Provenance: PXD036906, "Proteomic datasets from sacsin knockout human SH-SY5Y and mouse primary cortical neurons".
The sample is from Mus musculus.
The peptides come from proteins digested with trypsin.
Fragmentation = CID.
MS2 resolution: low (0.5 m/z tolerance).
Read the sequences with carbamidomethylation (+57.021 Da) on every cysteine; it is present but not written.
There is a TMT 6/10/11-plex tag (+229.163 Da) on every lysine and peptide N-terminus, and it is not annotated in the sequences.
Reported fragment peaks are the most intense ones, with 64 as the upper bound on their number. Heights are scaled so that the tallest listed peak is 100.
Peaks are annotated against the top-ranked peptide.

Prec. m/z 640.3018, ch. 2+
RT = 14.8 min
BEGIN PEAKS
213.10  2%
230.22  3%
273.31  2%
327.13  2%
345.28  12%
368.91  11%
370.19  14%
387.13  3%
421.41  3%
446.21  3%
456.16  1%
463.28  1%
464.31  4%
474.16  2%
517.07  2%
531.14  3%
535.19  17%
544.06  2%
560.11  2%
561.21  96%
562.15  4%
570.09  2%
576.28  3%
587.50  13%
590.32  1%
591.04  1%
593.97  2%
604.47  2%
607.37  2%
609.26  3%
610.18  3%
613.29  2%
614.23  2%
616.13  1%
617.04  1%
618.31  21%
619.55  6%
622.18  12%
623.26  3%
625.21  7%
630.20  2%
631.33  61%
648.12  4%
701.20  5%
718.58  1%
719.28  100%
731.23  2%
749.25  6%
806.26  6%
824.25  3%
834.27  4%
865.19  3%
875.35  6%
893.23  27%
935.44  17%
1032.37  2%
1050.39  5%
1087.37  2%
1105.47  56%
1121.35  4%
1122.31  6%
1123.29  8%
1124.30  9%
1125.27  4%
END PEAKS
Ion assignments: 387.13 [y3], 474.16 [y4], 531.14 [y5], 719.28 [y7], 834.27 [y8], 935.44 [y9], 345.28 [b1], 446.21 [b2], 561.21 [b3], 648.12 [b4], 749.25 [b5], 806.26 [b6], 893.23 [b7], 1105.47 [b9], 370.19 [y3-NH3], 614.23 [y6-H2O], 701.20 [y7-H2O], 731.23 [b5-H2O], 875.35 [b7-H2O], 631.33 [parent-H2O++], 562.15 [b3 M+1]
Rank 1: DTDSTGSPDR
Probability: 99%
PTMs: only the fixed ones
Calculated monoisotopic mass: 1278.5891 Da
Mass error: -0.0 ppm
Explained intensity: 70%
Backbone bonds with an ion: 8 of 9
Species: Mus musculus
Stretches of unproven order: P8-D9